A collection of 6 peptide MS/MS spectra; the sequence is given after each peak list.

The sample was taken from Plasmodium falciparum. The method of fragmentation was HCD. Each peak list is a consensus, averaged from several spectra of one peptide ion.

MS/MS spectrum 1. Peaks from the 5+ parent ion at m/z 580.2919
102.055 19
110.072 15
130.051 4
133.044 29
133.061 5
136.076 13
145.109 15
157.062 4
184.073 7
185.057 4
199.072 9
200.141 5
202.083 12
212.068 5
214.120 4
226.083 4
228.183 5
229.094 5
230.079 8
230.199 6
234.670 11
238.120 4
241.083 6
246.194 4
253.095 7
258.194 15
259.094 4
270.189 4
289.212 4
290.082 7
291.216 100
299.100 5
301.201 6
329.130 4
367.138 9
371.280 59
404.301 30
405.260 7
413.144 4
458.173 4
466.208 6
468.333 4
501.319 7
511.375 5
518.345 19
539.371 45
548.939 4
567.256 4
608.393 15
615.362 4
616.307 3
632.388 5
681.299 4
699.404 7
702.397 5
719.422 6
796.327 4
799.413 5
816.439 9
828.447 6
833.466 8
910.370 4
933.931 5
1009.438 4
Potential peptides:
- [iTRAQ4plex]-ILPAC[Carbamidomethyl]EENDNSIHDNVVNSNNIK[iTRAQ4plex] - confident, 99%
Modified residues: an iTRAQ 4-plex tag on the N-terminus, carbamidomethylation on C5 and an iTRAQ 4-plex tag on K23
Monoisotopic mass: 2896.4229 Da
Matched intensity: 77%
Bonds covered: 13 of 22
Marked peaks: Imm-E = 102.06, Imm-H = 110.07, Imm-C(cam) = 133.04, tag ion = 145.11, int NS-H2O = 184.07, int NS = 202.08, int NV = 214.12, int NN = 229.09, int ND = 230.08, a1 = 230.20, int EE-H2O = 241.08, int HD = 253.10, b1 = 258.19, int EE = 259.09, int C[Carbamidomethyl]E = 290.08, y1 = 291.22, int PAC[Carbamidomethyl] = 329.13, int HDN = 367.14, b2 = 371.28, y2 = 404.30, int PAC[Carbamidomethyl]E = 458.17, int HDNV = 466.21, b3 = 468.33, y3-NH3 = 501.32, a4 = 511.38, y3 = 518.35, b4 = 539.37, y4-NH3 = 615.36, y4 = 632.39, b5 = 699.40, y5-NH3 = 702.40, y5 = 719.42, y6-NH3 = 816.44, b6 = 828.45, y6 = 833.47, b15^2 = 933.93

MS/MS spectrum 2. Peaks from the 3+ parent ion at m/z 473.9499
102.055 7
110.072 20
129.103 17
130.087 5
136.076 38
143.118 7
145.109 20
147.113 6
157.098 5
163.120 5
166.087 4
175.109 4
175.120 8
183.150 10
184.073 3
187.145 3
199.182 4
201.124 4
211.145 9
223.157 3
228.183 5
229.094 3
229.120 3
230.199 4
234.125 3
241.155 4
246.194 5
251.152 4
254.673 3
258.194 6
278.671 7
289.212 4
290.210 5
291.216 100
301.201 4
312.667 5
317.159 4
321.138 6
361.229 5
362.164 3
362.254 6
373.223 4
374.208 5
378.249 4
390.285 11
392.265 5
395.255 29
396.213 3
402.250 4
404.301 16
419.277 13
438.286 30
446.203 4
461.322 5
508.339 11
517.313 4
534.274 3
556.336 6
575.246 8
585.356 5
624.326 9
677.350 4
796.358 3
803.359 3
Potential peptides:
- [iTRAQ4plex]-IHIVNNFFK[iTRAQ4plex] - confident, 99%
Modified residues: an iTRAQ 4-plex tag on the N-terminus and an iTRAQ 4-plex tag on K9
Monoisotopic mass: 1418.8278 Da
Matched intensity: 41%
Bonds covered: 7 of 8
Marked peaks: Imm-H = 110.07, tag ion = 145.11, a1 = 230.20, b3^2 = 254.67, b1 = 258.19, y1 = 291.22, b5^2 = 361.23, b2 = 395.26, y2 = 438.29, b3 = 508.34, y3 = 585.36

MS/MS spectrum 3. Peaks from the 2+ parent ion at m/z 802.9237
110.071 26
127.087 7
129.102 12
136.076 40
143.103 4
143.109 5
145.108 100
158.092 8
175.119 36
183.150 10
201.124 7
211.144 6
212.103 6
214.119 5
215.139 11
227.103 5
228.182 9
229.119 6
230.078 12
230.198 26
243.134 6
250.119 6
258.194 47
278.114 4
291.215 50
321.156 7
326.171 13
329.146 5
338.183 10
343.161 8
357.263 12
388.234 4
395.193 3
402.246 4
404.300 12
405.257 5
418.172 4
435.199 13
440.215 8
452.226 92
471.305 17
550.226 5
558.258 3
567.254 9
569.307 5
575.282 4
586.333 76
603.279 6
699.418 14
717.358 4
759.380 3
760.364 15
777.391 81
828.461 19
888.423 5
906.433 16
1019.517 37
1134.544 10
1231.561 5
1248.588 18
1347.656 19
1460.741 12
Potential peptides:
- [iTRAQ4plex]-IVNDLEPLDNYR - confident, 99%
Modified residues: an iTRAQ 4-plex tag on the N-terminus
Monoisotopic mass: 1603.8328 Da
Matched intensity: 83%
Bonds covered: 10 of 11
Marked peaks: Imm-Y = 136.08, tag ion = 145.11, y1-NH3 = 158.09, y1 = 175.12, int PL-CO = 183.15, int DL-CO = 201.12, int PL = 211.14, int VN = 214.12, int LE-CO = 215.14, int EP = 227.10, int DL = 229.12, int ND = 230.08, a1 = 230.20, int LE = 243.13, int NY-CO = 250.12, b1 = 258.19, int NY = 278.11, y2-NH3 = 321.16, int PLD = 326.17, int VND = 329.15, y2 = 338.18, int NDL = 343.16, b2 = 357.26, y3-NH3 = 435.20, int PLDN = 440.22, y3 = 452.23, b3 = 471.31, y4-NH3 = 550.23, y4 = 567.25, b4-NH3 = 569.31, b4 = 586.33, int PLDNY = 603.28, b5 = 699.42, y6-H2O = 759.38, y6-NH3 = 760.36, y6 = 777.39, b6 = 828.46, y7-H2O = 888.42, y7 = 906.43, y8 = 1019.52, y9 = 1134.54, y10-NH3 = 1231.56, y10 = 1248.59, y11 = 1347.66

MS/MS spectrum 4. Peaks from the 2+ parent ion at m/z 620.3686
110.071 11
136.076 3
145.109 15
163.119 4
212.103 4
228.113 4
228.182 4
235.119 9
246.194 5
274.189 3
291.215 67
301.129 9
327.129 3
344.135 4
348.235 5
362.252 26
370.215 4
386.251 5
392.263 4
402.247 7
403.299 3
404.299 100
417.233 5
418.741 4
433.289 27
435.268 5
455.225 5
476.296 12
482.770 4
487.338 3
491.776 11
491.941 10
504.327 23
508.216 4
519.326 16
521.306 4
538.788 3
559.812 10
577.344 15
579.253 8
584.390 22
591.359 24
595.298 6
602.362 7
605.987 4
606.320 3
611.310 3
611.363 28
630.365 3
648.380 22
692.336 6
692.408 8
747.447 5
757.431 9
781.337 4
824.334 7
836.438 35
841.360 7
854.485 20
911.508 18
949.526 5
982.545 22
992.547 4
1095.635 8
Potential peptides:
- [iTRAQ4plex]-IAGPHTDLK[iTRAQ4plex] - confident, 99%
Modified residues: an iTRAQ 4-plex tag on the N-terminus and an iTRAQ 4-plex tag on K9
Monoisotopic mass: 1238.7227 Da
Matched intensity: 53%
Bonds covered: 7 of 8
Marked peaks: Imm-H = 110.07, tag ion = 145.11, int PH = 235.12, y1-NH3 = 274.19, y1 = 291.22, y5-H2O^2 = 370.22, b3 = 386.25, y2 = 404.30, y6-H2O^2 = 418.74, y8-H2O^2 = 482.77, y8^2 = 491.78, y3 = 519.33, y4-H2O = 602.36, parent-H2O^2 = 611.36, y5 = 757.43, b7 = 836.44, y6 = 854.49, y7 = 911.51, b8 = 949.53, y8 = 982.55

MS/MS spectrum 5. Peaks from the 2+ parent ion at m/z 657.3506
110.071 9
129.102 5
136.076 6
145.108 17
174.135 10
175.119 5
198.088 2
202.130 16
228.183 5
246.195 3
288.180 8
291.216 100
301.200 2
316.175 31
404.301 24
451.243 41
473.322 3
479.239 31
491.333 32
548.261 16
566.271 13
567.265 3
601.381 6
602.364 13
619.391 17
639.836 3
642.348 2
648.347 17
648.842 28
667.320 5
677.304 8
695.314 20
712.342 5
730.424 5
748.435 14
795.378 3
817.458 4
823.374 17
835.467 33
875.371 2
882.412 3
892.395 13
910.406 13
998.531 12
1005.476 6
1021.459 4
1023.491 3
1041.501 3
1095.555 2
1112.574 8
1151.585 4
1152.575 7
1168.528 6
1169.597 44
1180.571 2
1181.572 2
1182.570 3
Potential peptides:
- [iTRAQ4plex]-GNYSEQSIK[iTRAQ4plex] - confident, 99%
Modified residues: an iTRAQ 4-plex tag on the N-terminus and an iTRAQ 4-plex tag on K9
Monoisotopic mass: 1312.6867 Da
Matched intensity: 84%
Bonds covered: 8 of 8
Marked peaks: Imm-Y = 136.08, tag ion = 145.11, a1 = 174.14, b1 = 202.13, a2 = 288.18, y1 = 291.22, b2 = 316.18, y2 = 404.30, a3 = 451.24, y3-H2O = 473.32, b3 = 479.24, y3 = 491.33, b4-H2O = 548.26, b4 = 566.27, b4 M+1 = 567.27, y4-H2O = 601.38, y4-NH3 = 602.36, y4 = 619.39, parent-H2O^2 = 648.35, parent-NH3^2 = 648.84, a5 = 667.32, b5-H2O = 677.30, b5 = 695.31, y5-H2O = 730.42, y5 = 748.44, a6 = 795.38, y6-H2O = 817.46, b6 = 823.37, y6 = 835.47, a7 = 882.41, b7-H2O = 892.40, b7 = 910.41, y7 = 998.53, b8-H2O = 1005.48, b8 = 1023.49, y8-NH3 = 1095.56, y8 = 1112.57

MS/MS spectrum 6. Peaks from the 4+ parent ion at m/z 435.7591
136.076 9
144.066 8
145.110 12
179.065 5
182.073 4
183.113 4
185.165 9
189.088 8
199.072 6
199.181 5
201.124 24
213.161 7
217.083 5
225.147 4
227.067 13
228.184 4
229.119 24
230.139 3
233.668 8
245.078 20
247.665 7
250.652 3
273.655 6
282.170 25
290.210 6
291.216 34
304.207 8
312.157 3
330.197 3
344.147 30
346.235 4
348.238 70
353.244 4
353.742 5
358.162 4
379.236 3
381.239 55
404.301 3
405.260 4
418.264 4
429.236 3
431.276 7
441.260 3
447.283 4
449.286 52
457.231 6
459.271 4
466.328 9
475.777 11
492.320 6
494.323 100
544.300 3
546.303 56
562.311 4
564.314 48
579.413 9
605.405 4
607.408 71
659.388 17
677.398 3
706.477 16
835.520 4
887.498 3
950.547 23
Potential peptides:
- [iTRAQ4plex]-HVLIVEDIIDTGK[iTRAQ4plex] - confident, 99%
Modified residues: an iTRAQ 4-plex tag on the N-terminus and an iTRAQ 4-plex tag on K13
Monoisotopic mass: 1739.0073 Da
Matched intensity: 89%
Bonds covered: 12 of 12
Marked peaks: tag ion = 145.11, int VL-CO = 185.17, int DT-CO = 189.09, int DT-H2O = 199.07, int VE-CO = 201.12, int VL = 213.16, int DT = 217.08, y3^2 = 225.15, int ED-H2O = 227.07, int VE = 229.12, int ED = 245.08, b3^2 = 247.67, y4-H2O^2 = 273.66, b1 = 282.17, y1 = 291.22, b4^2 = 304.21, y5-H2O^2 = 330.20, int VED = 344.15, y2 = 348.24, a2 = 353.24, b5^2 = 353.74, int EDI = 358.16, b2 = 381.24, b6^2 = 418.26, y3-H2O = 431.28, y3 = 449.29, int IVED = 457.23, a3 = 466.33, b7^2 = 475.78, b3 = 494.32, y4-H2O = 546.30, y4 = 564.31, a4 = 579.41, b4 = 607.41, y5-H2O = 659.39, y5 = 677.40, b5 = 706.48, b6 = 835.52, y7-H2O = 887.50, b7 = 950.55